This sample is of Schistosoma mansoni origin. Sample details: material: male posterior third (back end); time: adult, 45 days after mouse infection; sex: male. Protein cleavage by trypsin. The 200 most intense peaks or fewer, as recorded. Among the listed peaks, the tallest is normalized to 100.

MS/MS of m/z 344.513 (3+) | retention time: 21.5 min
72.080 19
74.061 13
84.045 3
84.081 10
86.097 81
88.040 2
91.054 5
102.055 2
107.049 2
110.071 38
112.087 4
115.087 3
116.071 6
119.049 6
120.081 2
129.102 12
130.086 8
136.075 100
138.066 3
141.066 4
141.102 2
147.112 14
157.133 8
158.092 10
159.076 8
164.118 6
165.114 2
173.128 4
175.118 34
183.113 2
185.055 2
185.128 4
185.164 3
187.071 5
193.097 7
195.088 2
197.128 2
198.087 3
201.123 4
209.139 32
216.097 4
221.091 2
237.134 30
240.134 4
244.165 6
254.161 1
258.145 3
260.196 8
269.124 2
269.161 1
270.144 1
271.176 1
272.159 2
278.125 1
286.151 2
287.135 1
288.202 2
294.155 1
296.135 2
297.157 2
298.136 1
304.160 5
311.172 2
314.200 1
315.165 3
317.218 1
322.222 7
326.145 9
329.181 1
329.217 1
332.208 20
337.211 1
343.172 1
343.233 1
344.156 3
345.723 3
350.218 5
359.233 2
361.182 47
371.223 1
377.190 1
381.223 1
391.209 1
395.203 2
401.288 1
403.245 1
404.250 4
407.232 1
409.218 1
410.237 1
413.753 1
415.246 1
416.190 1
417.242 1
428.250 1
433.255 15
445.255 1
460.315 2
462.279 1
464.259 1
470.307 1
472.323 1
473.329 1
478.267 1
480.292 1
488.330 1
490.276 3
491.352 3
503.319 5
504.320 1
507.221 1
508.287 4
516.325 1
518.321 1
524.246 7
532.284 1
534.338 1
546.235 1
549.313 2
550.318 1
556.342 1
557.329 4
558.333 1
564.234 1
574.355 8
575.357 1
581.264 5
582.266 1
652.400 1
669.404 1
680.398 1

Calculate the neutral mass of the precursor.
Result 1030.517 Da; calc: (m/z − 1.00728) × 3.

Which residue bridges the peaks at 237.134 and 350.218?
The residue mass of leucine or isoleucine (L/I) is 113.084, which matches the gap of 113.084.

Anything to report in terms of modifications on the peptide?
Modifications to report: none.

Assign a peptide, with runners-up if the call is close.
HVLTGYGER
Certainty: secure, 99%

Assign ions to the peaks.
mz,ion
72.080,V immonium
74.061,T immonium
84.045,E-H2O immonium
86.097,L/I immonium
102.055,E immonium
110.071,H immonium
112.087,R-NH3 immonium
136.075,Y immonium
141.066,int. TG-H2O
158.092,y1-NH3
159.076,int. TG
175.118,y1
187.071,int. GE
193.097,int. GY-CO
209.139,a2
221.091,int. GY
237.134,b2
272.159,int. LTG
286.151,y2-H2O
287.135,y2-NH3
304.160,y2
322.222,a3
332.208,b3-H2O
343.172,y3-H2O
350.218,b3
361.182,y3
433.255,b4-H2O
480.292,a5
490.276,b5-H2O
507.221,y4-NH3
508.287,b5
524.246,y4
564.234,y5-NH3
581.264,y5
582.266,y5 M+1

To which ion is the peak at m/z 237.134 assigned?
What appears at m/z 237.134 is b2, namely the first 2 residues (HV), charge 1+.

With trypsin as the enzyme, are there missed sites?
No site was missed.